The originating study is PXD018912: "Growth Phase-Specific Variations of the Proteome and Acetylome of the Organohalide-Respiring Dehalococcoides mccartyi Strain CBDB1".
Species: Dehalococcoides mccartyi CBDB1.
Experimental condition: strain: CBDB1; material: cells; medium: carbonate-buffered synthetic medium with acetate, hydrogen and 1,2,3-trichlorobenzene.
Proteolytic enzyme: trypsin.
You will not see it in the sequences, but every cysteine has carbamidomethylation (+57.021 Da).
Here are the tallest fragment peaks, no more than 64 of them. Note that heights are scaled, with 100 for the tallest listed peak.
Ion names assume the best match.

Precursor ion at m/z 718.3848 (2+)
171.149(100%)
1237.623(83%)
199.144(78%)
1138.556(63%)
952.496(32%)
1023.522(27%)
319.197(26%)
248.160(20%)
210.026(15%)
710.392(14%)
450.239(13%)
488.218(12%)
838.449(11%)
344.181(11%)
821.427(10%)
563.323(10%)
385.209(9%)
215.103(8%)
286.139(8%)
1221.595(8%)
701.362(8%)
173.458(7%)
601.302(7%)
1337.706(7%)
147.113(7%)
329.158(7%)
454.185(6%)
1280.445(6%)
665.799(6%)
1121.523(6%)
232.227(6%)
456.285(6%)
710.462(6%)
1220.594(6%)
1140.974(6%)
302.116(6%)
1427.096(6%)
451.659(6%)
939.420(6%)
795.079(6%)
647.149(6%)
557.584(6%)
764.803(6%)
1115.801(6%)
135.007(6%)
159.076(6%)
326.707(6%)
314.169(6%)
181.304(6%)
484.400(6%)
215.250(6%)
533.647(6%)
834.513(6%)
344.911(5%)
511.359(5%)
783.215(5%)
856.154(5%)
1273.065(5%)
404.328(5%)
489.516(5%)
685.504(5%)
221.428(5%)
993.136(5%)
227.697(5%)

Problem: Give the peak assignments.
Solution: 147.11 y1 +K, 248.16 y2 +T, 319.20 y3 +A, 450.24 y4 +M, 563.32 y5 +L, 710.39 y6 +F, 838.45 y7 +Q, 952.50 y8 +N, 1023.52 y9 +A, 1138.56 y10 +D, 1237.62 y11 +V, 199.14 b2 +VV, 821.43 y7-NH3, 1121.52 y10-NH3, 1220.59 y11-NH3, 171.15 a2, 215.10 internal-VD, 286.14 internal-VDA, 314.17 internal-VVD, 385.21 internal-VVDA, 1221.60 y11-NH3 13C

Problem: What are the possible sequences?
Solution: VVVDANQFLMATK
Confidence in the match: 0.99
Close rivals: -

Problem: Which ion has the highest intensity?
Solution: m/z 171.149 = a2; the first 2 residues (VV), charge 1+, minus CO.

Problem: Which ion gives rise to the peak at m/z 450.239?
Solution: What appears at m/z 450.239 is y4, namely the last 4 residues (MATK), charge 1+.

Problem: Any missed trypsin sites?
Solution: It has none.

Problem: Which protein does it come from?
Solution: Beta sliding clamp (dnaN, A0A916KMT6), residues 260 to 272.